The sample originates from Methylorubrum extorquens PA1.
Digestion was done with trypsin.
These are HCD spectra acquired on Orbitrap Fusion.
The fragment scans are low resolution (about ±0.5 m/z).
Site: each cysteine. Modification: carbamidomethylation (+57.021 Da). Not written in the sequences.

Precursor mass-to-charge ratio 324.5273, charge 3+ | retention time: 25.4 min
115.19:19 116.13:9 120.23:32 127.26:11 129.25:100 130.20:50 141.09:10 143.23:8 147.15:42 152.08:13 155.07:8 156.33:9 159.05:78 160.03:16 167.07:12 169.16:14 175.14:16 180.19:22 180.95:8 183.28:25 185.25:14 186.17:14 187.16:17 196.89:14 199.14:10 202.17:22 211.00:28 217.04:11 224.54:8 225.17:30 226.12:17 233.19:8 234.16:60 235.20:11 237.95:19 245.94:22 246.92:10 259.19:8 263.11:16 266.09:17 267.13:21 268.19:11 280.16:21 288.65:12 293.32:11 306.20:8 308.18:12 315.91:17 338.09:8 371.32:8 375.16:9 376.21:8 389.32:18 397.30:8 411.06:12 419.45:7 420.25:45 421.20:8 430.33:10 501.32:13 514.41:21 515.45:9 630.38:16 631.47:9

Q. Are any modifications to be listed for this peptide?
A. Negative.

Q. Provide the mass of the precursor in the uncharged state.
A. 970.560 Da, the result of (m/z minus 1.00728) times 3.

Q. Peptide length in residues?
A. Residues: 8.

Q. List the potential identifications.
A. NVKPLWSK
Confidence: 98%

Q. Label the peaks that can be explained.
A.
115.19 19 none
116.13 9 none
120.23 32 none
127.26 11 none
129.25 100 y1-H2O
130.20 50 none
141.09 10 none
143.23 8 none
147.15 42 y1
152.08 13 none
155.07 8 none
156.33 9 none
159.05 78 imm(W)
160.03 16 none
167.07 12 none
169.16 14 none
175.14 16 none
180.19 22 none
180.95 8 none
183.28 25 none
185.25 14 none
186.17 14 a2
187.16 17 none
196.89 14 none
199.14 10 none
202.17 22 none
211.00 28 none
217.04 11 none
224.54 8 none
225.17 30 none
226.12 17 none
233.19 8 none
234.16 60 y2
235.20 11 none
237.95 19 none
245.94 22 none
246.92 10 none
259.19 8 none
263.11 16 none
266.09 17 none
267.13 21 y4^2+
268.19 11 none
280.16 21 none
288.65 12 none
293.32 11 none
306.20 8 none
308.18 12 none
315.91 17 y5^2+
338.09 8 none
371.32 8 none
375.16 9 none
376.21 8 none
389.32 18 none
397.30 8 none
411.06 12 none
419.45 7 none
420.25 45 y3
421.20 8 y3 M+1
430.33 10 none
501.32 13 none
514.41 21 none
515.45 9 none
630.38 16 y5
631.47 9 none

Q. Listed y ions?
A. y1, y2, y3, y4 and y5.

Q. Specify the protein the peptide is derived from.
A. Electron transfer flavoprotein-ubiquinone oxidoreductase (etfD, A0A2N9AKF4), residues 390 to 397; it is shared, with other genes numbering 1.

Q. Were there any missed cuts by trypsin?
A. No missed sites.

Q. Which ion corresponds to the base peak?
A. The identity of the m/z 129.25 peak is y1-H2O: the last residue (K), charge 1+ after loss of water.